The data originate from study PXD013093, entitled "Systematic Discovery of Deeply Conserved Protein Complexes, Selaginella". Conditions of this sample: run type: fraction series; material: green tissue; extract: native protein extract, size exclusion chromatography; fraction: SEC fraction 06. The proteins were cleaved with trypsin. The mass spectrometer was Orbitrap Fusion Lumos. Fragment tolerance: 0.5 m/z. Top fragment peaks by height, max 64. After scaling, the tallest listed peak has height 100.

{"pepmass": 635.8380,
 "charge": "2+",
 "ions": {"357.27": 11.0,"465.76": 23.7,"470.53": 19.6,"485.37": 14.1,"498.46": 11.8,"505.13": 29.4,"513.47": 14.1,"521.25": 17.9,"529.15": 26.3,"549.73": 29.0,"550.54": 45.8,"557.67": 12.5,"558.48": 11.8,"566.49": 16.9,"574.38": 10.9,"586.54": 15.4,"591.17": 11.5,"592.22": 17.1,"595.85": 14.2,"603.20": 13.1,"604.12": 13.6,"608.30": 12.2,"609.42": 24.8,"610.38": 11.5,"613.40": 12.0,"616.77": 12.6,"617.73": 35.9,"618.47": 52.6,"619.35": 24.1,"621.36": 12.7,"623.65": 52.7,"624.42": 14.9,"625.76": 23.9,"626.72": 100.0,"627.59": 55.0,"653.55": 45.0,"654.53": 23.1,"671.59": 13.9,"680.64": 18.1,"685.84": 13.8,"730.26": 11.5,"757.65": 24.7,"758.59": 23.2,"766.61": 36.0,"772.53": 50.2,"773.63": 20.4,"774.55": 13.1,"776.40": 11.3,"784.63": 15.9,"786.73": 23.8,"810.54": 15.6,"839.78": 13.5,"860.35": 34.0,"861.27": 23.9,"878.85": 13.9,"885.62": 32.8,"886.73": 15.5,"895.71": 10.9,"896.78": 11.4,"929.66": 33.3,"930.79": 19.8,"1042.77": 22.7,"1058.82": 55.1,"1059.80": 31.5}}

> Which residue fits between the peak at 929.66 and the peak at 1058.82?
Gap 129.16: glutamate (E), residue mass 129.04.

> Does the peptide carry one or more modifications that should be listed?
Modifications to report: none.

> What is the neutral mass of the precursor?
1269.661 Da. Working: subtract the proton mass 1.00728 from the m/z, then multiply by 2.

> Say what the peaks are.
y4 at 566.49, y5 at 653.55, y6 at 766.61, y7 at 929.66, y8 at 1058.82, b5 at 618.47, precursor-H2O^2 at 626.72, b5 isotope at 619.35, y5 isotope at 654.53, y7 isotope at 930.79, y8 isotope at 1059.80

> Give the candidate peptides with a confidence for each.
- LVEYLSYEVR (very strong, 99%)

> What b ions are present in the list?
b5.

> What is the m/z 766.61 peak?
That peak, m/z 766.61, is y6: the last 6 residues (LSYEVR), charge 1+.

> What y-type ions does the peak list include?
y4, y5, y6, y7 and y8.

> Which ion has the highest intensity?
That's precursor-H2O^2 at m/z 626.72, in other words the whole peptide after loss of water.